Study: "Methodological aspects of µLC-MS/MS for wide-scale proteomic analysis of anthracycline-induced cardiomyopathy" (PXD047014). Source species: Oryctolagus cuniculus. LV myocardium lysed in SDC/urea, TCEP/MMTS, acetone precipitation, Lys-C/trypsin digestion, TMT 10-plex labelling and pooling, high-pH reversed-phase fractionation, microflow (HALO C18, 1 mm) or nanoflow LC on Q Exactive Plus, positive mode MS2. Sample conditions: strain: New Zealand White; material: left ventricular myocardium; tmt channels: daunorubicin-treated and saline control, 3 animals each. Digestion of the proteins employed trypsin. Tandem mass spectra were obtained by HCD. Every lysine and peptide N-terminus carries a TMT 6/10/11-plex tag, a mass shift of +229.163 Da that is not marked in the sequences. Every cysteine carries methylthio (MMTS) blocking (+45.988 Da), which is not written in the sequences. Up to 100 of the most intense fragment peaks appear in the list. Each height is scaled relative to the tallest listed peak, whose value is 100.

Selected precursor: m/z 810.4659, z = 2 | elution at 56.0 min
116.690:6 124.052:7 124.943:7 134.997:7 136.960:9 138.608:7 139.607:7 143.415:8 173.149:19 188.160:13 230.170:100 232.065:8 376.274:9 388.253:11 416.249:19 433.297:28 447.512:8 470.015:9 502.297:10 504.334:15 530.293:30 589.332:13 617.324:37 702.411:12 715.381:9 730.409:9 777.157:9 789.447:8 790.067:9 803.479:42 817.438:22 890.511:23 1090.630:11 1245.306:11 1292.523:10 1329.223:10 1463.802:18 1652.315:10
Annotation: 230.170: cleaved tag, 376.274: y1, 388.253: a1, 416.249: b1, 433.297: y2, 502.297: y8^2+, 504.334: y3, 530.293: b2, 589.332: a3, 617.324: b3, 702.411: a4, 730.409: b4, 789.447: a5, 803.479: y6, 817.438: b5, 890.511: y7, 1090.630: y9
Assignment: WNSISPTTAGK (99%)
Mods: only the fixed ones
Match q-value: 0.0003